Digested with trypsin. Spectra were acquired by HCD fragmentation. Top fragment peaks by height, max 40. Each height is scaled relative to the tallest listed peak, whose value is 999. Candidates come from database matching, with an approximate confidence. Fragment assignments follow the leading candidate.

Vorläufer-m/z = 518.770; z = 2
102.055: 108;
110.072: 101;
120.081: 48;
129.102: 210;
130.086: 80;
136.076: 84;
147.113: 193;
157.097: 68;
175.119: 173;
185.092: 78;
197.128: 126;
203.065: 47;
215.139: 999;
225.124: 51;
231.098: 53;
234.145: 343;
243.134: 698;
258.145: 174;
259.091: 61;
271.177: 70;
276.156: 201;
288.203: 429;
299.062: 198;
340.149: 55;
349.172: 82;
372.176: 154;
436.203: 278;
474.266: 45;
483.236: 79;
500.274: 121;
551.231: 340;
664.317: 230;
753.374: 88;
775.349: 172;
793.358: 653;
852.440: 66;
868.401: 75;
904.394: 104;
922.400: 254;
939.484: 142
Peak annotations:
m/z 147.113: y(1)+
m/z 753.374: y(7)+
m/z 852.440: y(8)+
m/z 939.484: y(9)+
m/z 185.092: b(2)+
m/z 793.358: b(8)+
m/z 129.102: y(1)-H2O+
m/z 130.086: y(1)-NH3+
m/z 775.349: b(8)-H2O+
m/z 157.097: a(2)+
m/z 136.076: imm Y
Candidate: PSVYTSTGPK [very strong, 99%]
PTMs: none | Elemental formula: C46H73N11O16 | Calculated mass: 1035.5237 Da | Matched intensity: 24% | Bonds covered: 5 of 9 | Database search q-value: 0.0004 | Order not fixed by the main ion series: Y4-G8